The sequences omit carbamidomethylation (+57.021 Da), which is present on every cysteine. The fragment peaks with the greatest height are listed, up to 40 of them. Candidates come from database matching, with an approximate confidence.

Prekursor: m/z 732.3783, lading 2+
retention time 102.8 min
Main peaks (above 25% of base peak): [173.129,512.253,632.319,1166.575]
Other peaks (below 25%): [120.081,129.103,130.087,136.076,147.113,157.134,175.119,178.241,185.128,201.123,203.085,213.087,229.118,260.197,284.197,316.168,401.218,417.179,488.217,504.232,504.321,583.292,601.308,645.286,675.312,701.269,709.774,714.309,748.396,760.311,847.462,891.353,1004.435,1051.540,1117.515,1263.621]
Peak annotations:
| m/z | ion |
|---|---|
| 147.113 | y1+ |
| 260.197 | y2+ |
| 504.321 | y4+ |
| 748.396 | y6+ |
| 847.462 | y7+ |
| 1051.540 | y9+ |
| 1166.575 | y10+ |
| 1263.621 | y11+ |
| 632.319 | y11++ |
| 201.123 | b2+ |
| 129.103 | y1-H2O+ |
| 130.087 | y1-NH3+ |
| 173.129 | a2+ |
| 213.087 | internal PD |
| 229.118 | internal VE |
| 417.179 | internal PDGF |
| 645.286 | internal PDGFVE |
| 120.081 | immonium F |
Best hit: SLPDGFVEDMILK, 99%
Chemical formula: C66H106N14O21S
Monoisotopic mass: 1462.7378 Da
Precursor mass error: +2.9 ppm
Share of listed intensity explained: 55%
Backbone bonds with an ion: 8 of 12
Neutral mass: 1462.742 Da

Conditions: Organism of origin: Moorella thermoacetica ATCC 39073. enzyme=trypsin. The spectra come from Orbitrap Fusion Lumos, and fragmentation was by HCD.